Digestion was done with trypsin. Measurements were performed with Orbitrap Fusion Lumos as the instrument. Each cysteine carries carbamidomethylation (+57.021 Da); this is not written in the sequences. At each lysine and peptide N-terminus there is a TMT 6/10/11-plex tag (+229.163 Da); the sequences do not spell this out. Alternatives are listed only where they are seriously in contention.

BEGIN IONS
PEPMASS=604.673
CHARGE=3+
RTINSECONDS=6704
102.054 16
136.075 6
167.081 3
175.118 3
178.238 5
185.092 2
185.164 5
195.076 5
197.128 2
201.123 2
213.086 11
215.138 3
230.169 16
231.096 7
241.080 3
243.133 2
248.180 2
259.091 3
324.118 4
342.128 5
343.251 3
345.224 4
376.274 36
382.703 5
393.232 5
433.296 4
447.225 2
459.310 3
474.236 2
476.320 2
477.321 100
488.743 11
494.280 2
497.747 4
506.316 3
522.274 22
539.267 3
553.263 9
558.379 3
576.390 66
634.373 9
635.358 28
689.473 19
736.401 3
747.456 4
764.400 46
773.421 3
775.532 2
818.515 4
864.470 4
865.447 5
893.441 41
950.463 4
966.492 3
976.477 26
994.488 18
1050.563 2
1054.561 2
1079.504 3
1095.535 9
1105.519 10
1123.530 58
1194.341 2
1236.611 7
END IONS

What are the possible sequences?
  YELEETEIVTK: secure, 99%

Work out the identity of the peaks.
  102.054 immonium E
  136.075 immonium Y
  201.123 int. VT
  213.086 int. ET-18
  215.138 int. EL-28
  230.169 tag ion
  231.096 int. ET
  241.080 int. EE-18
  243.133 int. EL
  259.091 int. EE
  376.274 y1
  393.232 b1
  459.310 y2-18
  477.321 y2
  494.280 a2
  522.274 b2
  558.379 y3-18
  576.390 y3
  635.358 b3
  689.473 y4
  736.401 a4
  764.400 b4
  818.515 y5
  865.447 a5
  893.441 b5
  966.492 a6
  976.477 b6-18
  994.488 b6
  1095.535 a7
  1105.519 b7-18
  1123.530 b7
  1236.611 b8

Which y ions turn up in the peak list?
y1, y2, y3, y4 and y5.

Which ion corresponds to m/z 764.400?
m/z 764.400 is due to b4, that is, the first 4 residues (YELE), charge 1+.

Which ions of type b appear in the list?
b1, b2, b3, b4, b5, b6, b7 and b8.

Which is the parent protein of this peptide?
Caldesmon 1 (CALD1, A0ABI7WYJ1), residues 230 to 240.